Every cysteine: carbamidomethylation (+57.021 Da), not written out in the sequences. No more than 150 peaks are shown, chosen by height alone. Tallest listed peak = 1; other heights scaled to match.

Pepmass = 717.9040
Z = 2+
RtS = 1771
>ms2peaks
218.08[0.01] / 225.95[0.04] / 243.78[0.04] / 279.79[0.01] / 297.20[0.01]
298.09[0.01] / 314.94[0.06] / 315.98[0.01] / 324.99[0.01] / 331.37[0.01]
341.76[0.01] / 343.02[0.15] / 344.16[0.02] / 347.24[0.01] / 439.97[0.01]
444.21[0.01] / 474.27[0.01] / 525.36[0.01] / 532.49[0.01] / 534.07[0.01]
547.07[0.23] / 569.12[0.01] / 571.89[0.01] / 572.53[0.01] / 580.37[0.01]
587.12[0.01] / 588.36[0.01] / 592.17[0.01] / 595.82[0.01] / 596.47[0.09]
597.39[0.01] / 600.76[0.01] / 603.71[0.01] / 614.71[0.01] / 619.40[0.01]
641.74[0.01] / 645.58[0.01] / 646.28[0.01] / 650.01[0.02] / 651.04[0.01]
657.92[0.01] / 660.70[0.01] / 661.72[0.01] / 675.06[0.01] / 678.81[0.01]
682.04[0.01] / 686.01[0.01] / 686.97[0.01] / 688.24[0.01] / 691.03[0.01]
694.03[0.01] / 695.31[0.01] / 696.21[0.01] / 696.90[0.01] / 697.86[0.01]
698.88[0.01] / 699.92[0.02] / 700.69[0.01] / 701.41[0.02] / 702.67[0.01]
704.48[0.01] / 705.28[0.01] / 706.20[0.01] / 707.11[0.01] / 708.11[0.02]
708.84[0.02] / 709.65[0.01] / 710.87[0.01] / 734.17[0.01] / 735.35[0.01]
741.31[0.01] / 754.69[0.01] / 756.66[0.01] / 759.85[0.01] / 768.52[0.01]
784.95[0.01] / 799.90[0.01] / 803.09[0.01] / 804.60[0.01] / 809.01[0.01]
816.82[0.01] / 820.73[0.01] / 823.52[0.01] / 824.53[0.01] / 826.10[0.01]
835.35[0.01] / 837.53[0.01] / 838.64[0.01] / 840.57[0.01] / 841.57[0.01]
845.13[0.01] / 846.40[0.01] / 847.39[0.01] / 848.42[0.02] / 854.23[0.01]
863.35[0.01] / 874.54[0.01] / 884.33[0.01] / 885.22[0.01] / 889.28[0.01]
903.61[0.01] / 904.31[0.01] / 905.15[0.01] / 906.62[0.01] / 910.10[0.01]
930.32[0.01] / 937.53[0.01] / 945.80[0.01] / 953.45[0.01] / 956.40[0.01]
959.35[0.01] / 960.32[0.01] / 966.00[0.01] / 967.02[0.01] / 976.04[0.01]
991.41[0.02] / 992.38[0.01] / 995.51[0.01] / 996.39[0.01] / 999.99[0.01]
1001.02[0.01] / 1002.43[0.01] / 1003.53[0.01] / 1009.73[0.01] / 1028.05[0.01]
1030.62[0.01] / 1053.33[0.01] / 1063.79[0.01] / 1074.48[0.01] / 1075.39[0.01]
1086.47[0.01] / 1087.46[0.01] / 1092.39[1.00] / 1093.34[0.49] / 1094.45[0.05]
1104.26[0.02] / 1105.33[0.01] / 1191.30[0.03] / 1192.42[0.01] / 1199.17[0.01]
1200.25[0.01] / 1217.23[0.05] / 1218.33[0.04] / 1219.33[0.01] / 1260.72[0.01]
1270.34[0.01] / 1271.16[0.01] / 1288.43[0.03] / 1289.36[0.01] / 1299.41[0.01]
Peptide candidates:
* GSVVPFFEQLLAK: 99%
Calculated monoisotopic mass: 1433.7919 Da | Precursor error: +1.1 ppm | Intensity explained: 73% | Cleavages seen: 4 of 12 | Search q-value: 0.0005 | Observed mass: 1433.793 Da | Residues whose order the peaks leave open: G1-V3, P5-L11
Fragment ions: b3-H2O = 225.95; b3 = 243.78; a4 = 314.94; b4 = 343.02; y9++ = 547.07; y10++ = 596.47; precursor-H2O++ = 708.84; y9 = 1092.39; y9 iso1 = 1093.34; y10 = 1191.30; y10 iso1 = 1192.42; b11 = 1217.23; b11 iso1 = 1218.33; b12 = 1288.43; b12 iso1 = 1289.36

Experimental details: For digestion, trypsin was used. The data come from LTQ Orbitrap. Expect fragment mass errors of up to 0.5 m/z.